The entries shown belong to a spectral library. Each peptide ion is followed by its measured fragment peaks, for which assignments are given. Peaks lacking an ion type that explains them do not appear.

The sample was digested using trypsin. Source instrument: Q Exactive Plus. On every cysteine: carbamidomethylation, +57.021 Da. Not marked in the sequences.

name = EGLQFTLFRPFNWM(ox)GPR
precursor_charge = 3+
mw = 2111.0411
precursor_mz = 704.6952
1. (169.061,20) <b2-H2O>
2. (171.113,11) <GL internal>
3. (187.072,54) <b2>
4. (242.150,38) <LQ internal>
5. (282.145,55) <b3-H2O>
6. (299.172,61) <GLQ internal>
7. (300.155,22) <b3>
8. (410.204,72) <b4-H2O>
9. (428.215,17) <b4>
10. (518.311,11) <TLFR internal>
11. (557.271,30) <b5-H2O>
12. (658.318,14) <b6-H2O>
13. (956.477,36) <y8-CH4SO>
14. (1020.473,59) <y8>
15. (1176.575,74) <y9>
16. (1259.643,55) <y10-CH4SO>
17. (1323.642,233) <y10>
18. (1372.727,78) <y11-CH4SO>
19. (1436.726,270) <y11>
20. (1473.778,271) <y12-CH4SO>
21. (1519.755,19) <y12-H2O>
22. (1537.775,680) <y12>
23. (1620.846,395) <y13-CH4SO>
24. (1666.832,53) <y13-H2O>
25. (1684.844,1000) <y13>
26. (1748.905,183) <y14-CH4SO>
27. (1794.891,103) <y14-H2O>
28. (1795.879,180) <y14-NH3>
29. (1812.903,426) <y14>
30. (1861.990,19) <y15-CH4SO>
31. (1919.016,20) <y16-CH4SO>
32. (1925.988,36) <y15>
33. (1983.006,46) <y16>
$$$$
Est. probability: 98%

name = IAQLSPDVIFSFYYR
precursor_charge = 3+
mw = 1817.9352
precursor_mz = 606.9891
1. (136.076,34) <imm. Y>
2. (157.134,24) <a2>
3. (175.119,36) <y1>
4. (185.129,23) <b2>
5. (200.103,22) <AQ internal>
6. (207.113,46) <FS-CO internal>
7. (213.087,42) <PD internal>
8. (233.165,30) <IF-CO internal>
9. (235.108,38) <FS internal>
10. (261.160,14) <IF internal>
11. (300.119,18) <SPD internal>
12. (312.156,48) <PDV internal>
13. (313.187,85) <b3>
14. (321.156,19) <y2-NH3>
15. (329.182,13) <QLS internal>
16. (338.182,46) <y2>
17. (399.189,27) <SPDV internal>
18. (400.220,22) <AQLS internal>
19. (425.240,34) <PDVI internal>
20. (426.272,37) <b4>
21. (484.220,17) <y3-NH3>
22. (495.293,33) <b5-H2O>
23. (496.274,18) <b5-NH3>
24. (501.246,148) <y3>
25. (513.305,90) <b5>
26. (648.314,288) <y4>
27. (725.383,126) <b7>
28. (735.347,648) <y5>
29. (796.458,28) <a8>
30. (806.443,33) <b8-H2O>
31. (807.431,57) <b8-NH3>
32. (824.453,325) <b8>
33. (864.405,59) <y6-H2O>
34. (882.415,1000) <y6>
35. (920.516,16) <b9-NH3>
36. (937.538,123) <b9>
37. (977.489,27) <y7-H2O>
38. (995.500,157) <y7>
39. (1094.567,24) <y8>
40. (1209.589,13) <y9>
41. (1306.646,55) <y10>
42. (1375.671,15) <y11-H2O>
43. (1393.688,14) <y11>
44. (1616.816,18) <y13-H2O>
$$$$
Est. probability: 99%